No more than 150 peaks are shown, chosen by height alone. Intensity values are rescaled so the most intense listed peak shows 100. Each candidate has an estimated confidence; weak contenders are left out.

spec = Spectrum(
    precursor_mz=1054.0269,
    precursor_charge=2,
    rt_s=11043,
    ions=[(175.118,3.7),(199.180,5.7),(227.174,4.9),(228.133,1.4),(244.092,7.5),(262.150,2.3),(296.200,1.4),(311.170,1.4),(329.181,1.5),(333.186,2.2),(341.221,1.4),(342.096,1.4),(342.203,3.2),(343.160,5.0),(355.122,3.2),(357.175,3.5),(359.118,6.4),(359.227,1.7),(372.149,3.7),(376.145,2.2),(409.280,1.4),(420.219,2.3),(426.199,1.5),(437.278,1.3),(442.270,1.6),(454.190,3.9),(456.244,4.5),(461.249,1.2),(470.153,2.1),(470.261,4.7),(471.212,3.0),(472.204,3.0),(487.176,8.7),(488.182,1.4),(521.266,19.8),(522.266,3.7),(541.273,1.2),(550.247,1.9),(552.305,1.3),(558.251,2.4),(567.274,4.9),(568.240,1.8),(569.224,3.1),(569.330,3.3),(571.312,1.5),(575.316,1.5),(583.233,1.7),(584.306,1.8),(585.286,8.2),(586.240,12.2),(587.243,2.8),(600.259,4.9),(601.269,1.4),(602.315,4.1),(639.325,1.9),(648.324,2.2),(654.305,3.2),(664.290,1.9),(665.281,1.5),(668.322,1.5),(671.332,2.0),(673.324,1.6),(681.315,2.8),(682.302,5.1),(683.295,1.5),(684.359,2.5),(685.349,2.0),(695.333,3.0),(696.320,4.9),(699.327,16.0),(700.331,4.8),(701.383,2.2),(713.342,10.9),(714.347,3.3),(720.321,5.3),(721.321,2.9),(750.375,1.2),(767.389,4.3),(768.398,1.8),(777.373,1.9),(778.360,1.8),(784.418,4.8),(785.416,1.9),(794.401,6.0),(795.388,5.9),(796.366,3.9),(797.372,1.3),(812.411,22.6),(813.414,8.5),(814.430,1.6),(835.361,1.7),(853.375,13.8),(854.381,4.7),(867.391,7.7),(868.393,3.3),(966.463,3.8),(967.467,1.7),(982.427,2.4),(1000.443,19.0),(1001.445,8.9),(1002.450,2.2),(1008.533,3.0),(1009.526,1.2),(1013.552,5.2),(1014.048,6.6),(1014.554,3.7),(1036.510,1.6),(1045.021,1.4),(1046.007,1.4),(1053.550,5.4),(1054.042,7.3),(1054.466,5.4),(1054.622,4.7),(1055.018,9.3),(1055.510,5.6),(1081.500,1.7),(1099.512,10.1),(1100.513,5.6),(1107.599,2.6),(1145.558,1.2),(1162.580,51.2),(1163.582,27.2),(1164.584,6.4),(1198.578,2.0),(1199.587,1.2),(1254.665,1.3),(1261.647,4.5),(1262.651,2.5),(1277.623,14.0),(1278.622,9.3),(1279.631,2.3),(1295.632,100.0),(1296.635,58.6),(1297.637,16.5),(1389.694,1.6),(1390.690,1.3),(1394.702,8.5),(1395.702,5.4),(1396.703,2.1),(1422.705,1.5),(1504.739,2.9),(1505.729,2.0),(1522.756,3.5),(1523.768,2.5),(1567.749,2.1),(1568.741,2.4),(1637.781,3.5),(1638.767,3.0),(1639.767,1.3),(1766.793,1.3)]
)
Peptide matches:
1. LIDQDQVPVVFGGW(diox)TSASR | 0.85
PTMs: dioxidation on W14; Elemental formula: C93H143N25O31; Theoretical neutral mass: 2106.0382 Da; Precursor error: +0.5 ppm
Annotated peaks:
mz,ion
175.12,y1
199.18,a2
227.17,b2
228.13,int. QV
244.09,int. DQ
262.15,y2
333.19,y3
342.20,b3
343.16,int. DQV
357.18,int. IDQ
359.12,int. DQD
372.15,int. QDQ
420.22,y4
470.26,b4
472.20,int. IDQD
487.18,int. DQDQ
488.18,int. DQDQ 13C
521.27,y5
522.27,y5 13C
567.27,b5-H2O
585.29,b5
648.32,y12 2+
685.35,a6
695.33,b6-H2O
696.32,b6-NH3
713.34,b6
714.35,b6 13C
784.42,a7
785.42,a7 13C
794.40,b7-H2O
795.39,b7-NH3
812.41,b7
813.41,b7 13C
835.36,y8-H2O
853.38,y8
854.38,y8 13C
982.43,y9-H2O
1000.44,y9
1001.45,y9 13C
1002.45,y9 13C2
1008.53,b9
1045.02,prec-H2O 2+
1081.50,y10-H2O
1099.51,y10
1100.51,y10 13C
1107.60,b10
1198.58,y11
1199.59,y11 13C
1254.67,b11
1277.62,y12-H2O
1278.62,y12-H2O 13C
1279.63,y12-H2O 13C2
1295.63,y12
1296.64,y12 13C
1297.64,y12 13C2
1394.70,y13
1395.70,y13 13C
1396.70,y13 13C2
1504.74,y14-H2O
1522.76,y14
1523.77,y14 13C
1637.78,y15

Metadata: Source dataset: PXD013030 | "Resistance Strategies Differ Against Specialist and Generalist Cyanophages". Conditions of this sample: organism: Synechococcus; treatment: cyanophage infection. Cleavage enzyme: trypsin. Instrument: Q Exactive; fragmentation: HCD.